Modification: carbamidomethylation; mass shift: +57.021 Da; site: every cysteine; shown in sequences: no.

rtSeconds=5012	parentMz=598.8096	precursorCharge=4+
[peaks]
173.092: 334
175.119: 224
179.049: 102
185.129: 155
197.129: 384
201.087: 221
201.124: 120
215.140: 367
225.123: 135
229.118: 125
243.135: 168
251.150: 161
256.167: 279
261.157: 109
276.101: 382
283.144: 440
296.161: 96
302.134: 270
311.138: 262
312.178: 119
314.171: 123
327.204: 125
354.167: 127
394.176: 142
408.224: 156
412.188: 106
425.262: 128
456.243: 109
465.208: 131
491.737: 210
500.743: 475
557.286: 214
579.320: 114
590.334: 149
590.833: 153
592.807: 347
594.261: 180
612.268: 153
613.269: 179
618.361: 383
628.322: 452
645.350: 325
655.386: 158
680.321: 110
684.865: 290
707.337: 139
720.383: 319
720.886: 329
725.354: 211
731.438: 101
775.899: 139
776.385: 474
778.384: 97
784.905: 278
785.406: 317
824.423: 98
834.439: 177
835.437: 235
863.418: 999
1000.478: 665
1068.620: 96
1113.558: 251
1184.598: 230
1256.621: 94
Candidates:
- FYTAEIVEALAALHSMGYIHR (99%)
Modified residues: none
Chemical formula: C110H166N28O30S
Calculated mass: 2391.2045 Da
Share of listed intensity explained: 80%
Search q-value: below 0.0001
Precursor neutral mass: 2391.209 Da
Order not shown by the fragments: F1-Y2, A4-E5, G17-Y18
Fragment assignments:
ion	m/z
y1+ +R	175.119
y2+ +H	312.178
y3+ +I	425.262
y5+ +GY	645.350
y6+ +M	776.385
y7+ +S	863.418
y8+ +H	1000.478
y8++	500.743
y9+ +L	1113.558
y9++	557.286
y10+ +A	1184.598
y10++	592.807
y11++ +A	628.322
y12++ +L	684.865
y13++ +A	720.383
y14++ +E	784.905
y15++ +V	834.439
b2+ +FY	311.138
b3+ +T	412.188
b5+ +AE	612.268
b6+ +I	725.354
b7+ +V	824.423
y8-H2O++	491.737
y14-H2O++	775.899
b3-H2O+	394.176
b5-H2O+	594.261
b6-H2O+	707.337
a2+	283.144
int(TA)	173.092
int(AL)	185.129
int(AE)	201.087
int(VE-CO)	201.124
int(EI-CO)	215.140
int(EI-H2O)	225.123
int(VE)	229.118
int(EI)	243.135
int(LH)	251.150
int(ALA)	256.167
int(SMG)	276.101
int(AEI-H2O)	296.161
int(TAE)	302.134
int(AEI)	314.171
int(ALAA)	327.204
y13++ M+1	720.886
y14++ M+1	785.406

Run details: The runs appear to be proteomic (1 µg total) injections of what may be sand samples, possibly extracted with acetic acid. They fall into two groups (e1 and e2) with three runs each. Peptides were produced with trypsin as the protease. Note that fragmentation was by HCD.